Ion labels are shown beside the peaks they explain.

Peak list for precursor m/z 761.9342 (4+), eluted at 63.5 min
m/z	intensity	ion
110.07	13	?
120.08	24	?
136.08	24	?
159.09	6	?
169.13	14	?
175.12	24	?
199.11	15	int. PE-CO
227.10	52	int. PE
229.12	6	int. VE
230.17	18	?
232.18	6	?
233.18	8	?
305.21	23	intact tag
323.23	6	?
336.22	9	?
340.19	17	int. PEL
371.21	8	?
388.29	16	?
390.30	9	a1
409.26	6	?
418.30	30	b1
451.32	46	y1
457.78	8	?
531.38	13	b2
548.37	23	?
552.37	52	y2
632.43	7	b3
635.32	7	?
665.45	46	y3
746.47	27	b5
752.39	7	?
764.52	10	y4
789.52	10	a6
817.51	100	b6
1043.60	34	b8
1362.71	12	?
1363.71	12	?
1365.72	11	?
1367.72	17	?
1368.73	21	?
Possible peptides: {"(tmtpro)-IITGGAPELAVEGNGPVESNAVLTK(tmtpro)": "very likely"}
Modifications: a TMTpro tag on the N-terminus and a TMTpro tag on K25
Matched intensity: 63%
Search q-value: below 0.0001
Residues the ladder does not order: P7-E8, L9-A21

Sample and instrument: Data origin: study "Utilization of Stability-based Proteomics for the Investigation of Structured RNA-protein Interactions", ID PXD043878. The sample was sourced from Homo sapiens. The sample: strain: LNCaP; material: nuclear lysate. For digestion, trypsin was used. MS2 spectra: HCD, acquired on Orbitrap Exploris 480.